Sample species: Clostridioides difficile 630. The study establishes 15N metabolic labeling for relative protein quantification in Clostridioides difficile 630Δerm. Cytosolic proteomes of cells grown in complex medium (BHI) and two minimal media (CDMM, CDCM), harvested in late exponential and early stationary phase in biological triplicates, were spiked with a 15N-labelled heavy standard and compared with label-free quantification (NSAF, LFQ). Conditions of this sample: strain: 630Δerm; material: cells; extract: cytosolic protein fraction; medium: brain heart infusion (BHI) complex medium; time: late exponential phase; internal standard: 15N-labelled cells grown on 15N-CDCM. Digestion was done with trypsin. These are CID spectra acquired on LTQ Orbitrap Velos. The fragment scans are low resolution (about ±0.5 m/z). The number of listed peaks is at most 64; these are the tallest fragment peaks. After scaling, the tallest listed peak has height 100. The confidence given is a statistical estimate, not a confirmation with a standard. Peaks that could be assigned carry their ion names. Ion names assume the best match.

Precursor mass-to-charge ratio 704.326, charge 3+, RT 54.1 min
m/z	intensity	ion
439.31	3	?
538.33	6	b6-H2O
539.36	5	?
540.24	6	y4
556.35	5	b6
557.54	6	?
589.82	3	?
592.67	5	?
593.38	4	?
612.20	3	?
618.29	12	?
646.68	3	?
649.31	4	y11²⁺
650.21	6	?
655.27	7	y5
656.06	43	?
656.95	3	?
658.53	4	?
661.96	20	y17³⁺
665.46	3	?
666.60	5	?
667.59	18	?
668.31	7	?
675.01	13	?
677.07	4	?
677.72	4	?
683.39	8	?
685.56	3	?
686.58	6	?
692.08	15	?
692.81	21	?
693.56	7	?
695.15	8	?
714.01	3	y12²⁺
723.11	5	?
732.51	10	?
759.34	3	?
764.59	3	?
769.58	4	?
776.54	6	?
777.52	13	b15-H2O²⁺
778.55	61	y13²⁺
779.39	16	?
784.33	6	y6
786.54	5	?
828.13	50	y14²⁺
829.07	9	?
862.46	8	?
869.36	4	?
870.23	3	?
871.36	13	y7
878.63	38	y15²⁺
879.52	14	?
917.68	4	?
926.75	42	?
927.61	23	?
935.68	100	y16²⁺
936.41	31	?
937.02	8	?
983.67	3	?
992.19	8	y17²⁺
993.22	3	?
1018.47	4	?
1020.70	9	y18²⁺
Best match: AGINTVEELANKSEDDM[Oxidation]MK
Probability: 0.60
Other possibilities: AGINTVEELANKSEDDMM[Oxidation]K (prob. 0.40)
The peaks do not settle the modification site.
From protein: DNA-directed RNA polymerase subunit alpha (rpoA, Q18CI5)
Protein's organism: Clostridioides difficile
Neutral mass: 2109.956 Da